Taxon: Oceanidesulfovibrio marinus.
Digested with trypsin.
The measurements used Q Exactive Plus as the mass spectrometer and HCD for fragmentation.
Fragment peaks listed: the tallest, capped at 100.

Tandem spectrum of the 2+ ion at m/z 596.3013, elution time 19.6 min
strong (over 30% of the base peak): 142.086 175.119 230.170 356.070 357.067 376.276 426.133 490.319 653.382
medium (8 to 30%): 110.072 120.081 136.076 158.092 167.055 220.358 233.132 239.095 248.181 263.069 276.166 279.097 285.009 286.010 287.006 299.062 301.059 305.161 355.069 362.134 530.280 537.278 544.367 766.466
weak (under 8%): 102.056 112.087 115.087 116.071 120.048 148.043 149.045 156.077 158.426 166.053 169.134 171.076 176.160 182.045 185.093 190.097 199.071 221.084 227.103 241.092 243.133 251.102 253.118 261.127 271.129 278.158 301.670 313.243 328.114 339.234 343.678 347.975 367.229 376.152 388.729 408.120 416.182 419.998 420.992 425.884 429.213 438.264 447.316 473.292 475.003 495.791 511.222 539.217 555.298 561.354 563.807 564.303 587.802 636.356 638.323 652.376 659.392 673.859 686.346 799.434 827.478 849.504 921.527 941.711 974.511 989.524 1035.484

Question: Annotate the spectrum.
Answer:
Imm-Y	136.076
intact tag	230.170
a2	251.102
b2	279.097
b3-CH4SO	362.134
int DM(+15.99)I	376.152
y1	376.276
b3-H2O	408.120
b3	426.133
y2-NH3	473.292
y2	490.319
a4	511.222
b4	539.217
prec-CH4SO 2+	564.303
y3-NH3	636.356
y3	653.382
y4	766.466
y5-CH4SO	849.504

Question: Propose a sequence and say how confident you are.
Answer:
* YDM(+15.99)IYNK(+229.16) | 98%

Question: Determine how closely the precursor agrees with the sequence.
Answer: Error in ppm: +3.0 (calculated m/z 596.2995).

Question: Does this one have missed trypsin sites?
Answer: None.

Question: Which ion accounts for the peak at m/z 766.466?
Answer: Ion y4 is the peak at m/z 766.466: the last 4 residues (IYNK), charge 1+.